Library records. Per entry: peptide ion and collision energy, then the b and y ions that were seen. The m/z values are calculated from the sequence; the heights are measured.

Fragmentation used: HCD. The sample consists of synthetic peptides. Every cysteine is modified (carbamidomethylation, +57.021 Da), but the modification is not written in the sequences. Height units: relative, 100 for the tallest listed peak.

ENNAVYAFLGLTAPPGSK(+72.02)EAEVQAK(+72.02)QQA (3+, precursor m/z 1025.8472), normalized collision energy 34
218.114, 98 <y2>
244.093, 45 <b2>
346.172, 90 <y3>
358.136, 43 <b3>
429.173, 100 <b4>
528.241, 35 <b5>
546.288, 54 <y4>
617.325, 30 <y5>
691.305, 53 <b6>
745.384, 25 <y6>
762.342, 46 <b7>
909.410, 49 <b8>
1016.505, 33 <b19²⁺>
1022.494, 36 <b9>
1079.516, 58 <b10>
1614.797, 26 <y14>
1711.850, 85 <y15>

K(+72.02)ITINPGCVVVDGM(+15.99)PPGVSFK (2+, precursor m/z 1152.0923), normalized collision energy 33
147.113, 6 <y1>
294.181, 3 <y2>
314.207, 28 <b2>
381.213, 9 <y3>
415.255, 41 <b3>
480.282, 2 <y4>
528.339, 3 <b4>
537.303, 5 <y5>
634.356, 11 <y6>
642.382, 3 <b5>
731.409, 100 <y7>
878.444, 3 <y8>
935.466, 11 <y9>
1050.492, 8 <y10>
1149.561, 7 <y11>
1248.629, 5 <y12>

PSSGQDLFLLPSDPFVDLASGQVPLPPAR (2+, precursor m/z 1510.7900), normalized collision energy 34
175.119, 13 <y1>
185.092, 7 <b2>
272.124, 5 <b3>
343.209, 6 <y3>
440.262, 62 <y4>
457.204, 46 <b5>
572.231, 72 <b6>
650.398, 61 <y6>
685.315, 47 <b7>
749.467, 13 <y7>
832.384, 42 <b8>
934.547, 9 <y9>
945.468, 41 <b9>
1021.579, 20 <y10>
1058.552, 20 <b10>
1092.616, 14 <y11>
1205.700, 61 <y12>
1320.727, 11 <y13>
1419.795, 8 <y14>
1663.917, 100 <y16>
1963.028, 59 <y19>

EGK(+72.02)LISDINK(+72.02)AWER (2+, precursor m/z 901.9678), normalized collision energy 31
175.119, 100 <y1>
187.071, 3 <b2>
304.162, 8 <y2>
387.187, 39 <b3>
490.241, 8 <y3>
500.271, 15 <b4>
561.278, 9 <y4>
761.394, 5 <y5>
837.446, 1 <y13²⁺>
875.437, 16 <y6>
988.521, 10 <y7>
1042.542, 4 <b9>
1103.548, 9 <y8>
1190.580, 40 <y9>
1303.664, 23 <y10>
1416.748, 17 <y11>

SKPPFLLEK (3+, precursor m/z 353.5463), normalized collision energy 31
147.113, 100 <y1>
216.134, 25 <b2>
276.155, 91 <y2>
313.187, 31 <b3>
335.700, 7 <b6²⁺>
373.726, 12 <y6²⁺>
389.239, 80 <y3>
410.240, 24 <b4>
422.252, 23 <y7²⁺>
486.300, 1 <y8²⁺>
502.324, 92 <y4>
557.308, 42 <b5>
649.392, 9 <y5>
746.445, 15 <y6>
783.476, 1 <b7>
843.497, 4 <y7>

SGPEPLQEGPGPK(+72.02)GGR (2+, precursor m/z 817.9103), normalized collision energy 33
145.061, 5 <b2>
175.119, 34 <y1>
242.114, 36 <b3>
289.162, 25 <y3>
371.156, 26 <b4>
581.293, 6 <b6>
586.331, 15 <y5>
643.352, 6 <y6>
740.405, 42 <y7>
797.426, 100 <y8>
926.469, 67 <y9>
1264.664, 6 <y12>

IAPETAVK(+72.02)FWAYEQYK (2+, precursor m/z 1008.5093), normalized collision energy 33
147.113, 30 <y1>
185.128, 16 <b2>
310.176, 33 <y2>
438.235, 26 <y3>
512.271, 9 <b5>
567.277, 41 <y4>
583.309, 7 <b6>
730.341, 55 <y5>
801.378, 64 <y6>
916.449, 10 <y14²⁺>
987.457, 66 <y7>
1134.526, 100 <y8>
1334.642, 97 <y9>
1433.710, 43 <y10>
1504.747, 25 <y11>
1605.795, 31 <y12>
1734.837, 8 <y13>

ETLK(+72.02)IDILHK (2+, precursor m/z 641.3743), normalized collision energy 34
147.113, 23 <y1>
231.098, 18 <b2>
284.172, 57 <y2>
397.256, 25 <y3>
469.787, 16 <y7²⁺>
510.340, 27 <y4>
526.329, 16 <y8²⁺>
544.298, 7 <b4>
625.367, 56 <y5>
738.451, 100 <y6>
772.409, 4 <b6>
885.493, 3 <b7>
938.567, 61 <y7>
1051.651, 25 <y8>

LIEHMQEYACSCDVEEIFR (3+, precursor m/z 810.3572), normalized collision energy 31
175.119, 100 <y1>
227.175, 5 <b2>
322.187, 5 <y2>
435.271, 7 <y3>
441.213, 6 <b7²⁺>
454.230, 7 <y7²⁺>
493.277, 5 <b4>
558.263, 2 <b9²⁺>
624.317, 9 <b5>
693.357, 12 <y5>
752.376, 8 <b6>
881.419, 21 <b7>
907.452, 11 <y7>
1044.482, 12 <b8>
1067.483, 6 <y8>
1115.519, 20 <b9>
1154.515, 9 <y9>
1314.545, 6 <y10>

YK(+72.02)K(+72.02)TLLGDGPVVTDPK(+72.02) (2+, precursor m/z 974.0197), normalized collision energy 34
364.187, 87 <b2>
532.261, 50 <y4>
564.303, 70 <b3>
631.330, 41 <y5>
884.472, 91 <y8>
1056.521, 100 <y10>
1169.605, 55 <y11>